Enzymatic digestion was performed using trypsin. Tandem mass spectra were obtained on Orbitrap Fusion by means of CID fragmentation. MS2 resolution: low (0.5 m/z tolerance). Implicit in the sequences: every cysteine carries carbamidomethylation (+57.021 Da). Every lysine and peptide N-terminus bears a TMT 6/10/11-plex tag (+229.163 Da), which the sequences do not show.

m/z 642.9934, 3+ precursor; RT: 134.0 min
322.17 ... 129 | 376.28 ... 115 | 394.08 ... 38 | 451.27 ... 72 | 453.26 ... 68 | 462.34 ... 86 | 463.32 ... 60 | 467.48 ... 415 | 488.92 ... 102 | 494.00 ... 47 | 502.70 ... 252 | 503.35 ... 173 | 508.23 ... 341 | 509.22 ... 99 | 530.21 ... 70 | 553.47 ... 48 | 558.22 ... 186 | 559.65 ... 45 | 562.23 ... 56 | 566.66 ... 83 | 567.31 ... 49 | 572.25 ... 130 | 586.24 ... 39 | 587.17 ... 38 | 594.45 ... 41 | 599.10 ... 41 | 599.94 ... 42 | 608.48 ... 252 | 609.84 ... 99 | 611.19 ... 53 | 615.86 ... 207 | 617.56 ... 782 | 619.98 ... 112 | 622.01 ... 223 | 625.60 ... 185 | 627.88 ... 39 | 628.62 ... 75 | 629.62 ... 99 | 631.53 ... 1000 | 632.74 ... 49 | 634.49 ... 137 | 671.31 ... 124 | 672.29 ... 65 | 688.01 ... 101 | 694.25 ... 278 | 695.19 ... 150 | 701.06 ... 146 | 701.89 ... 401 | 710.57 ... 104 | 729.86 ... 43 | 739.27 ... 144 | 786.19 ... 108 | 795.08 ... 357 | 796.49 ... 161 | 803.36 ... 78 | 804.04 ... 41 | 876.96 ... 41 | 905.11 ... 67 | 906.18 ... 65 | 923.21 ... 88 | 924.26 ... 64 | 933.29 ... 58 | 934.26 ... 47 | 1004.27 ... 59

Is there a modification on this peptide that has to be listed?
Modified: yes (oxidation on M6).

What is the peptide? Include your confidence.
QSLLDM[Oxidation]AQTWGEFR
P(correct): 0.99
Runners-up: none

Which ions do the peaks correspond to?
322.17 -> y2, 451.27 -> y3, 508.23 -> y4, 694.25 -> y5, 795.08 -> y6, 923.21 -> y7, 462.34 -> y7++, 628.62 -> y10++, 558.22 -> b3, 671.31 -> b4, 786.19 -> b5, 933.29 -> b6, 467.48 -> b6++, 502.70 -> b7++, 566.66 -> b8++, 617.56 -> b9++, 710.57 -> b10++, 739.27 -> b11++, 803.36 -> b12++, 876.96 -> b13++, 608.48 -> b9-H2O++, 530.21 -> a3, 509.22 -> y4 isotope, 672.29 -> b4 isotope, 695.19 -> y5 isotope, 924.26 -> y7 isotope

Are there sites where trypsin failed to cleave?
Missed sites: 0.

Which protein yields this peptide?
Branched-chain-amino-acid aminotransferase, mitochondrial (BCAT2, O15382), residues 299 to 312.

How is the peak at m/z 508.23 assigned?
The ion observed at m/z 508.23 is y4. It represents the last 4 residues (GEFR), charge 1+.